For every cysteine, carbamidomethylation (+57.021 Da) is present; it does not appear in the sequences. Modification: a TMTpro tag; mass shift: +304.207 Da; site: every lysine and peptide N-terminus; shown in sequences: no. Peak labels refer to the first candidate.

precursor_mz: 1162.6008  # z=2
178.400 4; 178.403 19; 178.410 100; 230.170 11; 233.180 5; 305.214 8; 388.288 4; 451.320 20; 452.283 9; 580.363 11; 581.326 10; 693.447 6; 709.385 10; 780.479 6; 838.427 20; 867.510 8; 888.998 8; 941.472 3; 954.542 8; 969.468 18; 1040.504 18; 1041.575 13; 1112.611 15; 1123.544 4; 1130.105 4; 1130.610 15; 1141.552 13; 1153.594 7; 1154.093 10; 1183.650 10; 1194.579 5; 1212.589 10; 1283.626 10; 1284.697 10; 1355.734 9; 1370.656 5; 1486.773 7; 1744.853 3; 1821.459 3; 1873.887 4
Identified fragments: 451.320 -> y1, 580.363 -> y2, 693.447 -> y3, 780.479 -> y4, 867.510 -> y5, 954.542 -> y6, 1041.575 -> y7, 1112.611 -> y8, 1183.650 -> y9, 1284.697 -> y10, 1355.734 -> y11, 1486.773 -> y12, 452.283 -> b1, 581.326 -> b2, 709.385 -> b3, 838.427 -> b4, 969.468 -> b5, 1040.504 -> b6, 1141.552 -> b7, 1212.589 -> b8, 1283.626 -> b9, 1370.656 -> b10, 1744.853 -> b14, 1873.887 -> b15, 1123.544 -> b7-H2O, 1194.579 -> b8-H2O, 941.472 -> a5, 1153.594 -> parent-H2O++, 1154.093 -> parent-NH3++, 305.214 -> cleaved tag
Call: FEQEMATAASSSSLEK (near certain, 99%)
Elemental formula: C87[13C]14H164N20[15N]4O35S | Monoisotopic mass: 2323.1863 Da | Share of listed intensity explained: 63% | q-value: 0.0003

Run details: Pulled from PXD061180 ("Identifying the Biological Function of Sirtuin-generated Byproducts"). The specimen is from Homo sapiens. Conditions of this sample: strain: HCT116; material: cell lysate; extract: soluble fraction after 48-58 °C heat gradient; multiplexed treatments: water control, O-acetyl-ADP-ribose, ADP-ribose, nicotinamide, NAD, AMP (1 mM each). Protease used: trypsin. How were the spectra acquired? On Orbitrap Fusion Lumos, using HCD.